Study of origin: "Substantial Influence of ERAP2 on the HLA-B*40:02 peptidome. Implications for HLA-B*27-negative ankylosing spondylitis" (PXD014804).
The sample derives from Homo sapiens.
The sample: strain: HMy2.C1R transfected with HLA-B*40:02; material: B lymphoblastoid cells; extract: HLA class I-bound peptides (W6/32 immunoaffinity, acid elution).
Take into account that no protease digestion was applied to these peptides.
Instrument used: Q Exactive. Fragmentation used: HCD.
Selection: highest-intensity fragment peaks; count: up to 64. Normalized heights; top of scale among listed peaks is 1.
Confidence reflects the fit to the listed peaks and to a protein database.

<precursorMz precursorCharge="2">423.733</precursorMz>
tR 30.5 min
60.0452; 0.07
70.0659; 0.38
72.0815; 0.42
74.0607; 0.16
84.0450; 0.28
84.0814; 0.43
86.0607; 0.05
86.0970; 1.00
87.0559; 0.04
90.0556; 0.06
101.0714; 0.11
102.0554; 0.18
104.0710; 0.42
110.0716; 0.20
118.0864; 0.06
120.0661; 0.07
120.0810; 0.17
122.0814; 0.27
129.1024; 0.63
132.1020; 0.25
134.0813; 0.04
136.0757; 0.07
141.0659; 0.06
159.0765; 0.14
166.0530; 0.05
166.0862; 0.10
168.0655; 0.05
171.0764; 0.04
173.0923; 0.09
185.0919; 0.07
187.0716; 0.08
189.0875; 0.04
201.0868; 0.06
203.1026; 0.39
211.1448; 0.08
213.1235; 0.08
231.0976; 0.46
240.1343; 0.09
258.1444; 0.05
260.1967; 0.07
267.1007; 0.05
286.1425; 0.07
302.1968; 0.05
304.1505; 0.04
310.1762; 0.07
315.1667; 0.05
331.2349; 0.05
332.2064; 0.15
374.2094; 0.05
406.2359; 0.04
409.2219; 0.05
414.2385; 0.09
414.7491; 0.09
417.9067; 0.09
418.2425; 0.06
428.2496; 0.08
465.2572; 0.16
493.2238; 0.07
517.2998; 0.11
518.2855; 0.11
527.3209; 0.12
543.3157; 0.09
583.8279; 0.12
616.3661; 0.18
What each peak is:
y1 +A	90.0556
y3 +KI	331.2349
y5 +GE	517.2998
y6 +V	616.3661
b2 +TE	231.0976
a1	74.0607
a2	203.1026
int. EVG	286.1425
int. GEK	315.1667
int. VGEK	414.2385
int. GEKI	428.2496
imm. V	72.0815
imm. E-H2O	84.0450
imm. K-NH3	84.0814
imm. L/I	86.0970
imm. E	102.0554
Interpretation: TEVGEKIA (favoured); alternatively TEVSKVPS (outside chance)
More than one peptide fits the precursor and some of the fragments.
Precursor neutral mass: 845.451 Da